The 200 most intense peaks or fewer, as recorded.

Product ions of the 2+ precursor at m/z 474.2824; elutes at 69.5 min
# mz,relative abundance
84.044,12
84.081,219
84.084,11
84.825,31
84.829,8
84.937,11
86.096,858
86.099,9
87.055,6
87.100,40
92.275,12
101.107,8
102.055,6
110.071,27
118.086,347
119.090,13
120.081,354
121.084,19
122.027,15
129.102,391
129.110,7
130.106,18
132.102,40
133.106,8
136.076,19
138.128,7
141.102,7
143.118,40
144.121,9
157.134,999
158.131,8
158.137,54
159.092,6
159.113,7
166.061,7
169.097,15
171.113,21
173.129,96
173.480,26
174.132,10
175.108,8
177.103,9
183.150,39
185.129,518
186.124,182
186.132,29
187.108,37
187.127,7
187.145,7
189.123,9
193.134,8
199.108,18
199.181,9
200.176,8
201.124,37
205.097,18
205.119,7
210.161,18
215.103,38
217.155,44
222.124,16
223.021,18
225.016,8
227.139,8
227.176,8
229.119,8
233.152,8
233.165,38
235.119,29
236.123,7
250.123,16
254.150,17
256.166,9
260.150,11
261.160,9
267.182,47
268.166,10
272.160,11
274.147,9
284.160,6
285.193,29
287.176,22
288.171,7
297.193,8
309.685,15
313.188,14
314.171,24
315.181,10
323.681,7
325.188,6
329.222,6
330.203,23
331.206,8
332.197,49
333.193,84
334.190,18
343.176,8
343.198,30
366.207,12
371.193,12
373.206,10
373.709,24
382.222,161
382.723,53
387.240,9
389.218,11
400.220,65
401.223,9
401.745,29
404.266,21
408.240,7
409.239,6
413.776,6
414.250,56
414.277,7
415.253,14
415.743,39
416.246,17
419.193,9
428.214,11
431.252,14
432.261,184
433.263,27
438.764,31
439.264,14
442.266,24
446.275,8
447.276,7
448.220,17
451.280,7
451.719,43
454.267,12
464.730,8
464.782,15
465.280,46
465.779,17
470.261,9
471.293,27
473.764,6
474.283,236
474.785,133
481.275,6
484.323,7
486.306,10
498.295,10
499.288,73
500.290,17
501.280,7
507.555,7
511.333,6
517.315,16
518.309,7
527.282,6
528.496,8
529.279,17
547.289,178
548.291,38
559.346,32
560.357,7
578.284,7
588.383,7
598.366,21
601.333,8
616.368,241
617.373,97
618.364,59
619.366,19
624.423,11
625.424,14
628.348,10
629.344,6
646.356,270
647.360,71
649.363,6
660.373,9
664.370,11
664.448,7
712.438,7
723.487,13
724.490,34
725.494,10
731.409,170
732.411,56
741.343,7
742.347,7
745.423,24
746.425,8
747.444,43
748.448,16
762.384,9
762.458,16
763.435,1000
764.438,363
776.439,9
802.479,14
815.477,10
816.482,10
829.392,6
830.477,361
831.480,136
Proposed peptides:
1. ALFGKVDVV, very high
PTMs: none
Chemical formula: C45H74N10O12
Calculated mass: 946.5488 Da
Error: +1.6 ppm
Intensity explained: 73%
Organism: Homo sapiens
Order taken from the database: V6-D7
Fragment ions:
763.435 → y7
157.134 → a2
86.096 → immonium L/I
185.129 → b2
764.438 → y7 iso1
830.477 → b8
120.081 → immonium F
118.086 → y1
616.368 → y6
474.283 → p 2+
84.081 → immonium K-NH3
432.261 → int(FGKV)
186.124 → int(GK)
731.409 → b7
382.222 → y7 2+
831.480 → b8 iso1
474.785 → p 2+ iso1
617.373 → y6 iso1
333.193 → int(FGK)
400.220 → int(GKVD)
732.411 → b7 iso1
158.137 → a2 iso1
382.723 → y7 2+ iso1
332.197 → b3
465.280 → p-H2O 2+
217.155 → y2
87.100 → immonium L/I iso1
415.743 → b8 2+
233.165 → int(LF-CO)
215.103 → int(VD)
187.108 → int(VD-CO)
559.346 → y5
438.764 → y8 2+
343.198 → int(KVD)
285.193 → int(GKV)
186.132 → b2 iso1
433.263 → int(FGKV) iso1
442.266 → int(KVDV)
373.709 → y7-NH3 2+
314.171 → y3-H2O
745.423 → y7-H2O
598.366 → b6-H2O
121.084 → immonium F iso1
205.097 → int(FG)
416.246 → b8 2+ iso1
465.779 → p-H2O 2+ iso1
517.315 → b5
439.264 → y8 2+ iso1
431.252 → y4
802.479 → a8
119.090 → y1 iso1
366.207 → b7 2+
389.218 → b4
177.103 → int(FG-CO)
261.160 → int(LF)
401.223 → int(GKVD) iso1
746.425 → y7-H2O iso1
158.131 → int(GK-CO)
446.275 → int(LFGK)
101.107 → immonium K
187.127 → int(GK) iso1

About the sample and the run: This one is from Homo sapiens. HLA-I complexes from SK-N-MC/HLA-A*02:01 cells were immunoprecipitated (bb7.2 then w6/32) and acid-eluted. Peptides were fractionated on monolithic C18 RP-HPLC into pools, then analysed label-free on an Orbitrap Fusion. Conditions of this sample: run type: fraction series; strain: SK-N-MC expressing HLA-A*02:01; material: cells; health: Ewing sarcoma; treatment: interferon gamma; dose: 100 IU/mL; time: 24 h; extract: HLA class I peptides (bb7.2 immunoprecipitation); fraction: 4. The peptides were not produced by a protease digestion step. The fragmentation method was HCD, and the measurements were made on Orbitrap Fusion.